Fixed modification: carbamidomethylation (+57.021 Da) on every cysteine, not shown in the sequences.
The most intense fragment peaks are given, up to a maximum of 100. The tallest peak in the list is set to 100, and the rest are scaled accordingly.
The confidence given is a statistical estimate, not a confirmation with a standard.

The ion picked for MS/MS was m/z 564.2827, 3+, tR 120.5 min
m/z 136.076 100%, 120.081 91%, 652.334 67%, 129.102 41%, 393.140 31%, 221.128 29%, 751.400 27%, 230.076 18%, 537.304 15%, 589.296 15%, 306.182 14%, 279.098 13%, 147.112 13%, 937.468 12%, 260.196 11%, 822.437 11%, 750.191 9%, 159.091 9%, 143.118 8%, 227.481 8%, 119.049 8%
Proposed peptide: YDKTVFDAVDNYLK 99%
Mods: none | Chemical formula: C78H115N17O25 | Error: +0.7 ppm | Matched intensity: 84% | Bond coverage: 8 of 13 | Species: Caenorhabditis elegans | Precursor neutral mass: 1689.826 Da | Stretches of unproven order: Y1-D2, K3-F6, N11-Y12
Annotated peaks: immonium Y at 136.076 | immonium F at 120.081 | y5 at 652.334 | y1-H2O at 129.102 | DNY internal at 393.140 | y6 at 751.400 | DN internal at 230.076 | y4 at 537.304 | b5-H2O at 589.296 | b2 at 279.098 | y1 at 147.112 | y8 at 937.468 | y2 at 260.196 | y7 at 822.437

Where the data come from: The material is from Caenorhabditis elegans. Experimental condition: material: whole animals, neuronal proteins labelled by TurboID; genotype: pkc-1(nj3) loss of function; pan-neuronal TurboID; time: young adult; extract: streptavidin-enriched proteins, total peptides. Proteins were digested with trypsin. MS instrument: Q Exactive HF | fragmentation: HCD.